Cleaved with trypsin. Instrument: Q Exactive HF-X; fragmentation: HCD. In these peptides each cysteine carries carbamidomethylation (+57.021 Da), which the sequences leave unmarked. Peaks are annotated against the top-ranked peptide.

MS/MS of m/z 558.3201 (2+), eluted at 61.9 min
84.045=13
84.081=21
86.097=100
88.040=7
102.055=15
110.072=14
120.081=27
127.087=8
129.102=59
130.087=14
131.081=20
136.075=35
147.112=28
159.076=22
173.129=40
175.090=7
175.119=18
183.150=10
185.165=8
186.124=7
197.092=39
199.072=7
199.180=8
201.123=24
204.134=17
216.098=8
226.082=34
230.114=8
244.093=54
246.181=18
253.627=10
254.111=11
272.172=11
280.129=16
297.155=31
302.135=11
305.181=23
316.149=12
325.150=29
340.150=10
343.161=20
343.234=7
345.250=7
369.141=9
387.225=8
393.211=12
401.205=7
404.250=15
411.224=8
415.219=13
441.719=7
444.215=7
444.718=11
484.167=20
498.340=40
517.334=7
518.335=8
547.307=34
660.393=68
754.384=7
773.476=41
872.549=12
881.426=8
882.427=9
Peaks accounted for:
Imm-E-H2O: 84.045
Imm-K-NH3: 84.081
Imm-L/I: 86.097
Imm-D: 88.040
a1: 102.055
y1-H2O: 129.102
y1-NH3: 130.087
y1: 147.112
a2: 216.098
b2-H2O: 226.082
b2: 244.093
y2: 246.181
int. SDV: 302.135
int. LSD: 316.149
b3-H2O: 325.150
b3: 343.161
y3: 345.250
int. SDVV: 401.205
int. LSDV: 415.219
y5: 547.307
y6: 660.393
y7: 773.476
y8: 872.549
Best candidate: ENVILSDVVK
Confidence in the match: very high, 99%
Other possibilities: none in contention
PTMs: none; Chemical formula: C49H86N12O17; Theoretical neutral mass: 1114.6234 Da; Error: +2.0 ppm; Matched intensity: 50%; Cleavages seen: 7 of 9; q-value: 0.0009; Residues whose order the peaks leave open: E1-N2, S6-D7